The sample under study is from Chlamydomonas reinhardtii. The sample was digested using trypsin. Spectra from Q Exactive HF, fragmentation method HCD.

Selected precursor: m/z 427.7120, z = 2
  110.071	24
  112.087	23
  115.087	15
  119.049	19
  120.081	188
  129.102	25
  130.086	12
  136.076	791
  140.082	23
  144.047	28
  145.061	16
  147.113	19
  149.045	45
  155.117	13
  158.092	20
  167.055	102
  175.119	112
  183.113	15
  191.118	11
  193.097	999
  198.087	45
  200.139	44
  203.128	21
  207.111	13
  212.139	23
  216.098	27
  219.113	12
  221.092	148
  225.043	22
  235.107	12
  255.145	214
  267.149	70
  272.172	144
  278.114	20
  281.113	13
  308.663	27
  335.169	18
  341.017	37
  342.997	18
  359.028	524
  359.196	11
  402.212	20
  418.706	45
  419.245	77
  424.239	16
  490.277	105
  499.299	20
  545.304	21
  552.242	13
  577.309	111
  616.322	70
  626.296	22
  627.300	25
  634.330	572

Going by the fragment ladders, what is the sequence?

The precursor sits at m/z 427.7120 with charge 2+, so the neutral mass is 853.409 Da.

The y-ion series, read from the C-terminus, with a start of 19.018 (water plus a proton):
y1 175.119: +156.101 = R
y2 272.172: +97.053 = P
y3 419.245: +147.073 = F
y4 490.277: +71.032 = A
y5 577.309: +87.032 = S
y6 634.330: +57.021 = G
Final y -> MH+: 220.09 = a mass that would fit G + Y

For the b series, read from the N-terminus and start from a proton (1.007):
b2 221.092: +220.085 = a mass that would fit G + Y
b3 278.114: +57.022 = G

Reading, N- to C-terminus: [220.085 Da]GSAFPR (unresolved stretches are given as masses).

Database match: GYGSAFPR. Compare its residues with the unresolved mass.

220.085: GY, 220.085 by calculation
The peptide's calculated mass is 853.408 Da.

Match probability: 0.99
Marked peaks: 112.087 [immonium R-NH3] | 120.081 [immonium F] | 136.076 [immonium Y] | 145.061 [GS internal] | 158.092 [y1-NH3] | 175.119 [y1] | 191.118 [AF-CO internal] | 193.097 [a2] | 198.087 [GSA-H2O internal] | 216.098 [GSA internal] | 219.113 [AF internal] | 221.092 [b2] | 255.145 [y2-NH3] | 272.172 [y2] | 278.114 [b3] | 308.663 [y6-H2O++] | 402.212 [y3-NH3] | 418.706 [parent-H2O++] | 419.245 [y3] | 490.277 [y4] | 577.309 [y5] | 616.322 [y6-H2O] | 634.330 [y6]